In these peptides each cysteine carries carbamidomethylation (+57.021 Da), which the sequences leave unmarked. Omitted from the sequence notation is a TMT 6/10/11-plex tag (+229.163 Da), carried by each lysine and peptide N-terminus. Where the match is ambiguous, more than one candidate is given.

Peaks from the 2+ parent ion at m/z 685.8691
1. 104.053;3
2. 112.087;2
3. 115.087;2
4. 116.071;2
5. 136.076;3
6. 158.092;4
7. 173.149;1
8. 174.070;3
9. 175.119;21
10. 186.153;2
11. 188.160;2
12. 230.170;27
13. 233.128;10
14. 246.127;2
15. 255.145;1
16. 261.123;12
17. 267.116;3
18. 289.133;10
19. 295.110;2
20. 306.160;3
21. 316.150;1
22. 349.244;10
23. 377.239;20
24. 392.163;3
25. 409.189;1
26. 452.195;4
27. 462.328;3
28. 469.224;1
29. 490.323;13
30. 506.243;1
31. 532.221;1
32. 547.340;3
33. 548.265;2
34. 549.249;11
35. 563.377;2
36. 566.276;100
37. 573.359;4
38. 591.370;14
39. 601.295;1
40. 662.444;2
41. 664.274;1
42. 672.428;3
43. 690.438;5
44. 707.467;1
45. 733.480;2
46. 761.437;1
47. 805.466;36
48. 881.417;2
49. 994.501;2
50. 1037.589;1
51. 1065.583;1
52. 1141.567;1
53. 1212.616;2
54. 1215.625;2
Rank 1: FLTVDPYMR - 99%
Modifications: only the fixed ones
Formula: C61[13C]4H100N13[15N]O16S
Mass error: -2.2 ppm
Matched intensity: 91%
Bonds covered: 8 of 8
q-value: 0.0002
Measured neutral mass: 1369.724 Da
Peptide ends: one end was not made by the enzyme
Fragment matches: 104.053 -> immonium M | 112.087 -> immonium R-17 | 136.076 -> immonium Y | 158.092 -> y1-17 | 175.119 -> y1 | 230.170 -> intact tag | 233.128 -> internal-PY-28 | 261.123 -> internal-PY | 267.116 -> internal-YM-28 | 289.133 -> y2-17 | 295.110 -> internal-YM | 306.160 -> y2 | 316.150 -> internal-TVD | 349.244 -> a1 | 377.239 -> b1 | 392.163 -> internal-PYM | 452.195 -> y3-17 | 462.328 -> a2 | 469.224 -> y3 | 490.323 -> b2 | 548.265 -> y4-18 | 549.249 -> y4-17 | 563.377 -> a3 | 566.276 -> y4 | 573.359 -> b3-18 | 591.370 -> b3 | 662.444 -> a4 | 664.274 -> y5-17 | 672.428 -> b4-18 | 690.438 -> b4 | 805.466 -> b5 | 881.417 -> y7 | 994.501 -> y8 | 1037.589 -> a7 | 1065.583 -> b7

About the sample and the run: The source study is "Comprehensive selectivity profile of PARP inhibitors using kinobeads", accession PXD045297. Sampled organism(s): Homo sapiens. Experimental condition: material: lysate mix of HEK293, K-562, HepG2 cells and placenta; method: kinobeads pull-down, TMT labelled. The peptides come from proteins digested with trypsin.